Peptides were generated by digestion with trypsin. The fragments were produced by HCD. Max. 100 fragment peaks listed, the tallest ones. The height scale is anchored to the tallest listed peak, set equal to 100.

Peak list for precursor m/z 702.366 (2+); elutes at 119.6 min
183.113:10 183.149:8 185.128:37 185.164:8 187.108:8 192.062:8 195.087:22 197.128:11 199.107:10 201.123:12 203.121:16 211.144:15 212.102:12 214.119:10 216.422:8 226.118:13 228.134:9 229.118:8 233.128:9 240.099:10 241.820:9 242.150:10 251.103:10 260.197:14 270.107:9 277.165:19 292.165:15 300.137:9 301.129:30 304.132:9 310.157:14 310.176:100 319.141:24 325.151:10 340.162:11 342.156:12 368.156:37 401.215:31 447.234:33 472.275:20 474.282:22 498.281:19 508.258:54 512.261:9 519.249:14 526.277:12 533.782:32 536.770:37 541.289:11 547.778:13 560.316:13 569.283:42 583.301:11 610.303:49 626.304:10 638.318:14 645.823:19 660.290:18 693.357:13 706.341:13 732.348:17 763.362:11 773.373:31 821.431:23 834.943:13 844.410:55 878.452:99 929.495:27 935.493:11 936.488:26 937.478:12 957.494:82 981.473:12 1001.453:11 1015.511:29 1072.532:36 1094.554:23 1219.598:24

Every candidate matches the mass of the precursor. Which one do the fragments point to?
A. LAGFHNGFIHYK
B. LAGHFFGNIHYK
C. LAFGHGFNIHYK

The answer is C. Matched ions (b and y): 16 for A, 14 for B and 19 for C.

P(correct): 99%
Fragment ions:
310.18 y2
878.45 y7
957.49 b9
844.41 b8
508.26 y8++
610.30 y10++
185.13 b2
536.77 y9++
1072.53 y9
447.23 y3
301.13 HY internal
1015.51 y8
929.50 a9
319.14 GFN internal
1219.60 y10
1094.55 b10
821.43 y6
195.09 GH internal
498.28 a5
645.82 y11++
292.17 y2-H2O
693.36 precursor-H2O++
560.32 y4
547.78 b10++
526.28 b5
342.16 FGH internal
583.30 b6
512.26 FNIH internal
228.13 NI internal